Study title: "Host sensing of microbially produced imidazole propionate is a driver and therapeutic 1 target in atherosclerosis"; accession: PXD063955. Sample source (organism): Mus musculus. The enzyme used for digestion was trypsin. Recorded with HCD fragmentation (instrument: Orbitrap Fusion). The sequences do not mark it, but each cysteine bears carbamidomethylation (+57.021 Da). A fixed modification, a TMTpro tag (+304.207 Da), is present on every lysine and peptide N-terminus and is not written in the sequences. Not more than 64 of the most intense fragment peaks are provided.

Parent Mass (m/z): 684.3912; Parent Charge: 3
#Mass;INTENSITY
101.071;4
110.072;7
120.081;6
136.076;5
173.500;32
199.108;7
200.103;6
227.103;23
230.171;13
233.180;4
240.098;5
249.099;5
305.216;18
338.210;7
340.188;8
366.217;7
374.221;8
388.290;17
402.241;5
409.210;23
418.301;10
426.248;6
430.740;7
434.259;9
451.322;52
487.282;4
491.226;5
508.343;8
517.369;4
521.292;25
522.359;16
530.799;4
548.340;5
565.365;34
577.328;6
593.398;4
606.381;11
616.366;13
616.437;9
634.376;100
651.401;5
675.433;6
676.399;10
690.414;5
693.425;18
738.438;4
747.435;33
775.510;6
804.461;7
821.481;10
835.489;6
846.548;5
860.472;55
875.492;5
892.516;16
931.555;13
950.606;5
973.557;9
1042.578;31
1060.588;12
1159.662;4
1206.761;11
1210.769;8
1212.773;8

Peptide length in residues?
The peptide has 13 residues.

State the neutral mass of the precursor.
Evaluating 3 × (m/z − 1.00728) gives 2050.152 Da.

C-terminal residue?
Residue: lysine (K).

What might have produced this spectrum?
ESLPELSVAQQNK
Match confidence: 99%

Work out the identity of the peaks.
y1 at 451.322; y2 at 565.365; y3 at 693.425; y4 at 821.481; y5 at 892.516; b1 at 434.259; b2 at 521.292; b3 at 634.376; b5 at 860.472; b6 at 973.557; b7 at 1060.588; b8 at 1159.662; y2-NH3 at 548.340; y3-NH3 at 676.399; y4-NH3 at 804.461; y5-NH3 at 875.492; b3-H2O at 616.366; b7-H2O at 1042.578; a3 at 606.381; PE-CO internal at 199.108; AQ internal at 200.103; PE internal at 227.103; LPE internal at 340.188; Imm-Q at 101.071; whole tag at 305.216

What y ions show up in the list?
y1, y2, y3, y4 and y5.